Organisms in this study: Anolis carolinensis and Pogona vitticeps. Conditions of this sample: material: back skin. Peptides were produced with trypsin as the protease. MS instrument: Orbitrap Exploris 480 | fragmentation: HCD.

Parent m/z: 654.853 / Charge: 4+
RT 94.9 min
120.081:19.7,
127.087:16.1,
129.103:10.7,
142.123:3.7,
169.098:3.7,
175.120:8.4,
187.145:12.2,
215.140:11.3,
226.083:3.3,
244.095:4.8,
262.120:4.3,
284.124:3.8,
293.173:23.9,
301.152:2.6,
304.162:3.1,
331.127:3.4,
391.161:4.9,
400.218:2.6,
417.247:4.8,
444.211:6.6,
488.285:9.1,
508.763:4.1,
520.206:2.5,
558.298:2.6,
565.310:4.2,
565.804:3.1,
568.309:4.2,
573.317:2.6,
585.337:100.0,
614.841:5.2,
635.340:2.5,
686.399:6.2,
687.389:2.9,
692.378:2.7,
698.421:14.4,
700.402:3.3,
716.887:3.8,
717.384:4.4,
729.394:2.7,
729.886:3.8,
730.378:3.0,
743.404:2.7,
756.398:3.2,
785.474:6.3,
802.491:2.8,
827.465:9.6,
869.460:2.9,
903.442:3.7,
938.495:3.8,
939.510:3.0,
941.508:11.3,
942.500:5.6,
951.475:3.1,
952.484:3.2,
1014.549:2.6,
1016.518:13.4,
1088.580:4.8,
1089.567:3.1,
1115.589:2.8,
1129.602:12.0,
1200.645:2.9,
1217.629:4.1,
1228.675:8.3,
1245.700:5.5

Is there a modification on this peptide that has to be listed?
Yes, modified as follows: carbamylation on K12.

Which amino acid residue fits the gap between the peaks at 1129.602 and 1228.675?
Gap: 99.073 | Match: valine (V) | Residue mass: 99.068

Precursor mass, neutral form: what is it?
2615.383 Da. Working: subtract the proton mass 1.00728 from the m/z, then multiply by 4.

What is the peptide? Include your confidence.
ITNDPRTAFIVK[+43.0058]EFNELPAIER - 0.90

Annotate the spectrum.
- Imm-F, 120.081
- internal PA, 169.098
- y1, 175.120
- a2, 187.145
- b2, 215.140
- internal NE-H2O, 226.083
- internal NE, 244.095
- internal FN, 262.120
- y5^2, 293.173
- internal K[+43.0058]E, 301.152
- y2, 304.162
- internal TND, 331.127
- internal EFN, 391.161
- y3-NH3, 400.218
- y3, 417.247
- b4, 444.211
- y4, 488.285
- b9^2, 508.763
- internal EFNE, 520.206
- b10^2, 565.310
- y5-NH3, 568.309
- internal PRTAF, 573.317
- y5, 585.337
- b11^2, 614.841
- internal PRTAFI, 686.399
- y6, 698.421
- b13-NH3^2, 756.398
- y7, 827.465
- y8, 941.508
- b16-NH3^2, 951.475
- b9, 1016.518
- y9, 1088.580
- b10, 1129.602
- y10, 1217.629
- b11, 1228.675